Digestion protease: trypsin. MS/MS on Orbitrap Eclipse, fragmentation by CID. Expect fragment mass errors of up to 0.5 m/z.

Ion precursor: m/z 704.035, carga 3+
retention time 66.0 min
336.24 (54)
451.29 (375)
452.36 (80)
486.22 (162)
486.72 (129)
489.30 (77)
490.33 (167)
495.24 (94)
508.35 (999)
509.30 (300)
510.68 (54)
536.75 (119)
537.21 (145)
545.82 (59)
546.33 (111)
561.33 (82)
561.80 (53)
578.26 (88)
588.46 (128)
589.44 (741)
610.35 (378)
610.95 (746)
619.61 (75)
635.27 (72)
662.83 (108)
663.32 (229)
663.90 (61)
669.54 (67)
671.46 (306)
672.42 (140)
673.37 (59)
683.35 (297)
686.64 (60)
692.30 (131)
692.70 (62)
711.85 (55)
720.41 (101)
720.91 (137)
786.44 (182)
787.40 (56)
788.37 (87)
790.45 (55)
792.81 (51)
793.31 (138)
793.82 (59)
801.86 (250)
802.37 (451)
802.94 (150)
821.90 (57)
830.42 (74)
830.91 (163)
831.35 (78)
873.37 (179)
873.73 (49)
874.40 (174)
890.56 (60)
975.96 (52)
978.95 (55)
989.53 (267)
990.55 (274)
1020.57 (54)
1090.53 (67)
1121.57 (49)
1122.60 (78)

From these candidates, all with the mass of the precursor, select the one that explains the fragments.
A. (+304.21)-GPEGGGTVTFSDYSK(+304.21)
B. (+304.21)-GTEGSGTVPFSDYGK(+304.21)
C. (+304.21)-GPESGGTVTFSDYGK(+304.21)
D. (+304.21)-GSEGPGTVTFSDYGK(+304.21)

Choice D ((+304.21)-GSEGPGTVTFSDYGK(+304.21)). A count of matched b and y ions gives 3 for A, 10 for B, 15 for C and 17 for D.

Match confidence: very high, 99%
Matched peaks: 336.24: y3^2; 451.29: y1; 452.36: y1 13C; 486.22: b8-18^2; 490.33: y2-18; 495.24: b8^2; 508.35: y2; 509.30: y2 13C; 536.75: b9-18^2; 545.82: b9^2; 561.33: y7^2; 578.26: b3; 610.35: b10-18^2; 610.95: y8^2; 635.27: b4; 663.32: b11^2; 671.46: y3; 672.42: y3 13C; 720.41: b12^2; 786.44: y4; 787.40: y4 13C; 802.37: b13^2; 830.42: b14^2; 831.35: y13^2; 873.37: y5; 890.56: b7; 989.53: b8; 1020.57: y6; 1090.53: b9; 1121.57: y7